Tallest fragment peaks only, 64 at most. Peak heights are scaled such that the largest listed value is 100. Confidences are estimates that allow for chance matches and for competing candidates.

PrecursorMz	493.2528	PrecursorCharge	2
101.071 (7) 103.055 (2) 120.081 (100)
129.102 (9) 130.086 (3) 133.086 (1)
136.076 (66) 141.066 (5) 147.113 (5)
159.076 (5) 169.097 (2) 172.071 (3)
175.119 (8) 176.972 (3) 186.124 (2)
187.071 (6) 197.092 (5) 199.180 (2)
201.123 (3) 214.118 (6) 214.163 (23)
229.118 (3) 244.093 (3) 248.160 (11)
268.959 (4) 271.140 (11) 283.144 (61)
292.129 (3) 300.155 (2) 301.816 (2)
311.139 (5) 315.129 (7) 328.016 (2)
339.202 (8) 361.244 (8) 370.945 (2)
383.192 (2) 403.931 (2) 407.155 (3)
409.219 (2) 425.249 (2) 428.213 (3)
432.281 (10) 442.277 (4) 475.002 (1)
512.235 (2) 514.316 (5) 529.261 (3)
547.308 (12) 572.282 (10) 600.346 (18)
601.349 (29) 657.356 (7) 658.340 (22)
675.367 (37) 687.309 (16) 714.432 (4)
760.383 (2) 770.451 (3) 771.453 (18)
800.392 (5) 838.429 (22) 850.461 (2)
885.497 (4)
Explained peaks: 120.081 -> immonium F, 136.076 -> immonium Y, 283.144 -> a2, 675.367 -> y6, 838.429 -> y7, 658.340 -> y6-17, 547.308 -> y5, 248.160 -> y2, 432.281 -> y4, 129.102 -> y1-18, 361.244 -> y3, 657.356 -> y6-18, 315.129 -> internal-QDA, 101.071 -> immonium Q, 187.071 -> internal-DA, 147.113 -> y1, 311.139 -> b2, 159.076 -> internal-DA-28, 244.093 -> internal-QD, 407.155 -> internal-YQD, 130.086 -> y1-17, 292.129 -> internal-YQ, 428.213 -> internal-QDAL, 300.155 -> internal-DAL
Best hit: FYQDALTK - 0.99
Molecular formula: C46H68N10O14 | Calculated monoisotopic mass: 984.4916 Da | Explained intensity: 64% | From protein: Sll0588 protein (sll0588, Q55862) | Taxon: Synechocystis sp. | Neutral mass: 984.491 Da | Residues whose order the peaks leave open: none

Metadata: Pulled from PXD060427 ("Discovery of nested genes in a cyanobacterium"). The sample was taken from Synechocystis sp. PCC 6803. The study combined ribosome profiling and deep proteomics to identify nested genes in the cyanobacterium Synechocystis sp. PCC 6803. FLAG-tagged proteins, including nested-gene products and their host-gene products, with sfGFP-FLAG as control, were expressed from a rhamnose-inducible plasmid and subjected to anti-FLAG co-immunoprecipitation in triplicate. High-density culture, rhamnose induction 24 h, bead lysis, DDM solubilisation, anti-FLAG M2 co-IP, FLAG peptide elution; Lys-C/trypsin digestion, StageTip cleanup; EASY-nLC 1200 C18 36 min gradient, Q Exactive HF DDA top7 HCD. Sample details: strain: PCC 6803 wild type; material: cells; genotype: wild type carrying rhamnose-inducible FLAG-tagged protein plasmid; medium: CD medium, high-density cultivation; time: 24 h after rhamnose induction; extract: anti-FLAG co-immunoprecipitation eluate. Digestion protease: trypsin. Acquisition was done on Q Exactive HF. Charge deconvolution was applied to those fragments whose charge was readable.